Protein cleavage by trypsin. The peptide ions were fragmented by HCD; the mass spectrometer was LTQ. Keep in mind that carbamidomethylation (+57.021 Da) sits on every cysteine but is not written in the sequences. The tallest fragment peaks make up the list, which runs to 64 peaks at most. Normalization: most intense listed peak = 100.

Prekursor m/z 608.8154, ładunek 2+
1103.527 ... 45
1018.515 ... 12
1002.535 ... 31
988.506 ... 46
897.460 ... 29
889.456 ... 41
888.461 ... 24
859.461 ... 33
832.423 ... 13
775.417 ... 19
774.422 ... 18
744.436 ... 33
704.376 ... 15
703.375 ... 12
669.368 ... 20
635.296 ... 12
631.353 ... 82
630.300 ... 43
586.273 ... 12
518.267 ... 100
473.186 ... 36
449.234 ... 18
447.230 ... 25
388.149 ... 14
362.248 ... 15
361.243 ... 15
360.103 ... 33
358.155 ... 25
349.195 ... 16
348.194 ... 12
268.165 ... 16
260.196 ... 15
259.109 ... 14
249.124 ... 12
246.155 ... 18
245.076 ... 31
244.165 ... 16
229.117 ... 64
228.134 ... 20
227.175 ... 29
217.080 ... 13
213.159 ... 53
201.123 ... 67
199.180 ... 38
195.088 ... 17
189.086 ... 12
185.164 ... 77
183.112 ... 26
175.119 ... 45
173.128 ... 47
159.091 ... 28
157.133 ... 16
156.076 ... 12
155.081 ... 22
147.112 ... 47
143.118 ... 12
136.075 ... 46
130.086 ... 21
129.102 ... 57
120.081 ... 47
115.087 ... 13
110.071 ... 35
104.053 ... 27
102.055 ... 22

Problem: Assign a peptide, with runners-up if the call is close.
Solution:
1. IDEDLLANSAR - 0.99

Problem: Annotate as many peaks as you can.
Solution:
102.055: imm. E
175.119: y1
201.123: a2
229.117: b2
246.155: y2
358.155: b3
360.103: internal DED
447.230: y4
473.186: b4
518.267: y5
586.273: b5
631.353: y6
744.436: y7
859.461: y8
988.506: y9
1103.527: y10

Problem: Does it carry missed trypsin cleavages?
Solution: No.